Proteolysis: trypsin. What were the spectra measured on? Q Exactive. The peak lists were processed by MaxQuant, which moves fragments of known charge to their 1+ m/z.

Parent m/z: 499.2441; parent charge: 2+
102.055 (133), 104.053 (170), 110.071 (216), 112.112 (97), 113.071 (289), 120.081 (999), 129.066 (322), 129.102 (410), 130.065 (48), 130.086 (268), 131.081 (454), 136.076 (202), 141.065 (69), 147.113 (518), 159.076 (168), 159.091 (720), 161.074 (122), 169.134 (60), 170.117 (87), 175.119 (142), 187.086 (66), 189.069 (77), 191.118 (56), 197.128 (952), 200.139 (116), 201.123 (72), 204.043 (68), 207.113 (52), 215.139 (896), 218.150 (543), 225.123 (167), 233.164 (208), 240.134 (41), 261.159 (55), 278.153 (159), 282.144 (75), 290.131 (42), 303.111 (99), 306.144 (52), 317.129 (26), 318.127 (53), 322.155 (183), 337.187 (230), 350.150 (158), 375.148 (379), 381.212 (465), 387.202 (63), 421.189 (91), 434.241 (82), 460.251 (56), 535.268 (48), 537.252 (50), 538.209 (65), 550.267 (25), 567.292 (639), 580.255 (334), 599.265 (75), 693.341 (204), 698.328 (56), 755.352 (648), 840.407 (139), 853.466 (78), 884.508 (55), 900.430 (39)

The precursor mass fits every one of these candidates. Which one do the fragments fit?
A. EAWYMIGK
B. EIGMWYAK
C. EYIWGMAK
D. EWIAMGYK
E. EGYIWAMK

B; EIGMWYAK. Number of matched b and y ions: 1 for A, 6 for B, 2 for C, 1 for D and 3 for E.

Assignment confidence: 99%
Interpreted peaks: a1 (102.055); immonium M (104.053); y1-H2O (129.102); y1-NH3 (130.086); immonium Y (136.076); y1 (147.113); immonium W (159.091); int. GM-CO (161.074); int. GM (189.069); y2-H2O (200.139); y2-NH3 (201.123); a2 (215.139); y2 (218.150); b2-H2O (225.123); b3-H2O (282.144); int. MW-CO (290.131); int. MW (318.127); int. WY-CO (322.155); int. WY (350.150); int. GMW (375.148); y3 (381.212); int. WYA (421.189); int. GMWY (538.209); y4-NH3 (550.267); y4 (567.292); b5-H2O (599.265); y5 (698.328); y6 (755.352)